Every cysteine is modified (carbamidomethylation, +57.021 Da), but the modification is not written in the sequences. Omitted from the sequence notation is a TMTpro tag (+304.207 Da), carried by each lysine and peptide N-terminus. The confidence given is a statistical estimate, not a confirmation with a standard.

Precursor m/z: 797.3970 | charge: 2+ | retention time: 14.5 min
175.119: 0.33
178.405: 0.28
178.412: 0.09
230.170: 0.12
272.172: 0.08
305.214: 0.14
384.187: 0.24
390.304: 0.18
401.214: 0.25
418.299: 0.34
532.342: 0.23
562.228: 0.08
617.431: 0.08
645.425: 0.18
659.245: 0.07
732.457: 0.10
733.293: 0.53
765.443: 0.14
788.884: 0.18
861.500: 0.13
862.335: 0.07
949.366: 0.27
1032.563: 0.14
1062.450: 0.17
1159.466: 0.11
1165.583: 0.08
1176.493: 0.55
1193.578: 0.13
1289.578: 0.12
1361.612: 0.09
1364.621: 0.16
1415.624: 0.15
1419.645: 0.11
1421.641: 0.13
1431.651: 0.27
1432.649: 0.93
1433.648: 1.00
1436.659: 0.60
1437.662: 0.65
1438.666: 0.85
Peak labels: 175.12 (y1), 305.21 (cleaved tag), 384.19 (y3-17), 390.30 (a1), 401.21 (y3), 418.30 (b1), 532.34 (b2), 617.43 (a3), 645.43 (b3), 659.25 (y5-17), 732.46 (b4), 733.29 (y6), 788.88 (parent-17(2+)), 861.50 (b5), 862.34 (y7), 949.37 (y8), 1062.45 (y9), 1159.47 (y10-17), 1165.58 (a8), 1176.49 (y10), 1193.58 (b8)
Sequence: INISEGN(deam)CPER
Confidence: 0.80
Competing matches: none of these, 0.20

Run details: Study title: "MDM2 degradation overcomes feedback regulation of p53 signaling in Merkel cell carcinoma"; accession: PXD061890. Species of origin: Homo sapiens. Cleaved with trypsin. Instrument = Orbitrap Fusion Lumos; fragmentation = HCD.